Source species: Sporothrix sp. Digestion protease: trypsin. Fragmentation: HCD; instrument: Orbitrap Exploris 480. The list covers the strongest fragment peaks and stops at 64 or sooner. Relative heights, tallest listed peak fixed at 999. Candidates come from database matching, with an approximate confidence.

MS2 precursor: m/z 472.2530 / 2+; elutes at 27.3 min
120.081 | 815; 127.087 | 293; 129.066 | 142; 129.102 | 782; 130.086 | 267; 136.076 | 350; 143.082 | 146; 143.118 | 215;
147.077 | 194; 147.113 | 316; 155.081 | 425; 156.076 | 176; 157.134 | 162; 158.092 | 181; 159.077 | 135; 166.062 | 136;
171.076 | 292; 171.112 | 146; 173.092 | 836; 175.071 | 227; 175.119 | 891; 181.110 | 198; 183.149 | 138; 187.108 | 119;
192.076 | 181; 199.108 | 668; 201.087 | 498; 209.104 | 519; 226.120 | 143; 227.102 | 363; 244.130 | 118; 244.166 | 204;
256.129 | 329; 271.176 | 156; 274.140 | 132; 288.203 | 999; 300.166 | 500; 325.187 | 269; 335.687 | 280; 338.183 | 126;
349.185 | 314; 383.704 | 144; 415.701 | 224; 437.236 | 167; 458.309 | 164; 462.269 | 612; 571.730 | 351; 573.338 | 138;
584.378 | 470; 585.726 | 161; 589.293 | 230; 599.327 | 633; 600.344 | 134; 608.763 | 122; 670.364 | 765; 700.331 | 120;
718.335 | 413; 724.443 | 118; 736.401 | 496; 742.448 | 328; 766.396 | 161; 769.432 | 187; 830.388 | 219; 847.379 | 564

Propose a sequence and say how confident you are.
SSVAHLSSR
Confidence in the match: firm

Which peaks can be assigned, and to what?
* 147.08 = a2
* 158.09 = y1-17
* 175.07 = b2
* 175.12 = y1
* 256.13 = b3-18
* 274.14 = b3
* 300.17 = y5^2
* 335.69 = y6^2
* 338.18 = internal HLS
* 349.19 = y3
* 462.27 = y4
* 599.33 = y5
* 670.36 = y6
* 769.43 = y7

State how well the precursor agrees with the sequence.
The error is +3.3 ppm relative to the theoretical m/z of 472.2514.

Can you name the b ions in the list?
b2 and b3.

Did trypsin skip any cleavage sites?
None.